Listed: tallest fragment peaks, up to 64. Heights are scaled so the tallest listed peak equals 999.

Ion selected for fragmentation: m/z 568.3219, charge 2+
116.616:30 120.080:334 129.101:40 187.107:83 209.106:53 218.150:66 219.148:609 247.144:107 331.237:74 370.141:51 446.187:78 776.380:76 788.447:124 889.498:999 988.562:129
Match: FVTNTEILAK [99%]
PTMs: none; Calculated monoisotopic mass: 1134.6285 Da; Backbone bonds with an ion: 5 of 9; Order not fixed by the main ion series: N4-I7, A9-K10
Peak assignments: 889.498: y8 | 219.148: a2 | 120.080: imm. F | 988.562: y9 | 788.447: y7 | 247.144: b2 | 446.187: int(TNTE) | 331.237: y3 | 218.150: y2 | 129.101: y1-H2O

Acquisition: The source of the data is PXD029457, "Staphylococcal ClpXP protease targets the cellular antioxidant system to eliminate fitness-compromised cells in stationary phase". The sample analysed here came from Staphylococcus aureus. For digestion, trypsin was used. The data come from Orbitrap Fusion Lumos.